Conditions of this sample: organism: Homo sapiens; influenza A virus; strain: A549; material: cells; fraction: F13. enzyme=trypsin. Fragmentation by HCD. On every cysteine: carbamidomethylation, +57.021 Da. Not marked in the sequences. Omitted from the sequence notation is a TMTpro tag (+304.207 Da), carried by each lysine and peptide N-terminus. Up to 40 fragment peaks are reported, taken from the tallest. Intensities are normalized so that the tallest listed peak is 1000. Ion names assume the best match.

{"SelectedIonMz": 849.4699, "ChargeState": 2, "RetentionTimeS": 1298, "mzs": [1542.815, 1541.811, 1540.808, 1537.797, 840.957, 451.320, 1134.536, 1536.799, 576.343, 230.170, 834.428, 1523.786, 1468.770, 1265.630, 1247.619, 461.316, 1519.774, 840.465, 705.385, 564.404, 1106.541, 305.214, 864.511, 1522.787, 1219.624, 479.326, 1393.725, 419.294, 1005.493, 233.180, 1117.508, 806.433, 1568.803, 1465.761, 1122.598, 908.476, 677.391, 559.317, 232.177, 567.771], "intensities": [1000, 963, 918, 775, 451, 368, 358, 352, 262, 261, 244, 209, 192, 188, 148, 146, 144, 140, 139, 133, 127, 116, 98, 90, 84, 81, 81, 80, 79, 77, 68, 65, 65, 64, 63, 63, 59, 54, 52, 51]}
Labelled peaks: y1+ +K (451.320), y2+ +I (564.404), y5+ +GNE (864.511), y7+ +EE (1122.598), b1+ +R (461.316), b2+ +D (576.343), b3+ +E (705.385), b4+ +E (834.428), b6+ +GN (1005.493), b7+ +E (1134.536), b7++ (567.771), b8+ +I (1247.619), y8-H2O+ (1219.624), b2-NH3+ (559.317), b7-NH3+ (1117.508), a3+ (677.391), a4+ (806.433), a7+ (1106.541), precursor-H2O++ (840.465), precursor-NH3++ (840.957), tag ion (305.214)
Possible sequences:
  RDEEGNEIK | 99%
Modifications: only the fixed ones
Chemical formula: C59[13C]14H122N16[15N]4O25
Mass error: +0.7 ppm
Intensity explained: 37%
Backbone bonds with an ion: 7 of 8
Taxon: Homo sapiens
Stretches of unproven order: G5-N6